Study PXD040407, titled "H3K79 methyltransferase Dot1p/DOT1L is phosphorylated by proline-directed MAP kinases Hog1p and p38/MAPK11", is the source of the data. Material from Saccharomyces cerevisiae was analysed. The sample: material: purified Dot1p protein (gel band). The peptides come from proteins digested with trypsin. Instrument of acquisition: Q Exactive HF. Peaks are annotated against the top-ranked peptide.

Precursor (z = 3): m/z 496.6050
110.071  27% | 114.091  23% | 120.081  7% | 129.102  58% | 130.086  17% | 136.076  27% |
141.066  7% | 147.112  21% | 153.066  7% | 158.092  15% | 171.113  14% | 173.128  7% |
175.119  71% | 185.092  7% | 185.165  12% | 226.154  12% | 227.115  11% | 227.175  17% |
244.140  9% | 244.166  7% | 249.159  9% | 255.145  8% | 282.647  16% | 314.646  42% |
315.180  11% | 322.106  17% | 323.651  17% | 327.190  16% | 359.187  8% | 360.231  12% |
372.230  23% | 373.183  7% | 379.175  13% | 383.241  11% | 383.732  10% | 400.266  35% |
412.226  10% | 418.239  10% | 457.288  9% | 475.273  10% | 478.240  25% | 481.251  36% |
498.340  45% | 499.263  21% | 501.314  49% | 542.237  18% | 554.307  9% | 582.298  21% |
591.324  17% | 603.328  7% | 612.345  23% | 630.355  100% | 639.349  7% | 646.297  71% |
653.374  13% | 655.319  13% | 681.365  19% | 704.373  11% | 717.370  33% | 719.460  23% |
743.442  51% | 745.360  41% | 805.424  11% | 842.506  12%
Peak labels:
- y1 +R, 175.119
- y3 +PK, 400.266
- y4 +T, 501.314
- y5 +E, 630.355
- y6 +I, 743.442
- y6++, 372.230
- y7 +V, 842.506
- b2 +SR, 244.140
- b4 +PA, 412.226
- b5 +S, 499.263
- b6 +M(+15.99), 646.297
- b6++, 323.651
- b7 +V, 745.360
- b7++, 373.183
- y1-NH3, 158.092
- y3-NH3, 383.241
- y5-H2O, 612.345
- b2-NH3, 227.115
- b5-H2O, 481.251
- b6-CH4SO, 582.298
- b6-H2O++, 314.646
- b7-CH4SO, 681.365
- a7, 717.370
- p-CH4SO+++, 475.273
- internal PK, 226.154
Candidate: SRPASM(+15.99)VIETPKR (high)
Modified residues: oxidation on M6 | Formula: C62H110N20O20S | Calculated mass: 1486.7926 Da | Matched intensity: 56% | Backbone bonds with an ion: 9 of 12 | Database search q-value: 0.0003 | Taxon: Saccharomyces cerevisiae | Residues whose order the peaks leave open: S1-R2, P3-A4, P11-K12